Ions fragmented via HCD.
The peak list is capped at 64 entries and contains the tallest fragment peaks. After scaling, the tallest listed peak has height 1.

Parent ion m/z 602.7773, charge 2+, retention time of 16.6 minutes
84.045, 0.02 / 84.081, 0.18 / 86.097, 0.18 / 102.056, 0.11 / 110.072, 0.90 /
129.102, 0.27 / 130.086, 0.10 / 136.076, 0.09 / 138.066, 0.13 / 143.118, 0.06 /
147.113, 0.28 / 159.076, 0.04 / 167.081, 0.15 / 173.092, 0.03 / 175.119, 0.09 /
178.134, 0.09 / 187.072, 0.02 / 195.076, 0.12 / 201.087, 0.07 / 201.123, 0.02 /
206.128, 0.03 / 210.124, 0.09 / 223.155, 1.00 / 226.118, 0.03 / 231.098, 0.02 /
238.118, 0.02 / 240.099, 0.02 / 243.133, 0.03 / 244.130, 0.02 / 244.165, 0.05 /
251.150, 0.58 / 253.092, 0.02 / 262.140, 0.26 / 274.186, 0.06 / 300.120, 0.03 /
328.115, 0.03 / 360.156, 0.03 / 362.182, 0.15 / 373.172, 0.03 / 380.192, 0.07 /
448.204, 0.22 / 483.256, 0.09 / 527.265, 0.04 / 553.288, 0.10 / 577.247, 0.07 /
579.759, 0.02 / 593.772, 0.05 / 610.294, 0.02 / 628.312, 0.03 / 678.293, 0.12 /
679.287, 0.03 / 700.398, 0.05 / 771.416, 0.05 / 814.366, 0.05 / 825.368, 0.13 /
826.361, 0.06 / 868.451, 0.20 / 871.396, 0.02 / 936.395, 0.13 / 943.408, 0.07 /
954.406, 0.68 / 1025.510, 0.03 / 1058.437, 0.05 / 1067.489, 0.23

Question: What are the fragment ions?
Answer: {"imm. E-H2O": 84.045, "imm. K-NH3": 84.081, "imm. L/I": 86.097, "imm. E": 102.056, "imm. H": 110.072, "y1-H2O": 129.102, "y1-NH3": 130.086, "y1": 147.113, "internal-EG-CO": 159.076, "internal-EG": 187.072, "a2": 223.155, "internal-TE": 231.098, "internal-IE": 243.133, "y2-H2O": 244.130, "b2": 251.150, "y2": 262.140, "b3-H2O": 362.182, "y3-H2O": 373.172, "b3": 380.192, "y4": 448.204, "b4": 527.265, "y5": 577.247, "parent-H2O^2+": 593.772, "b5-H2O": 610.294, "b5": 628.312, "y6": 678.293, "b7": 814.366, "y7": 825.368, "y8-H2O": 936.395, "b8": 943.408, "y8": 954.406, "b9": 1058.437, "y9": 1067.489}

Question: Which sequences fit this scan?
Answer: HIEFTEGEDK 99%

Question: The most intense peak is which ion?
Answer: That peak, m/z 223.155, is a2: the first 2 residues (HI), charge 1+, minus CO.

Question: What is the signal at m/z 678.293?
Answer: You are looking at y6 at m/z 678.293, which corresponds to the last 6 residues (TEGEDK), charge 1+.

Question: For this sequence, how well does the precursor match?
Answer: That is an error of -0.6 ppm, since the calculated m/z is 602.7777.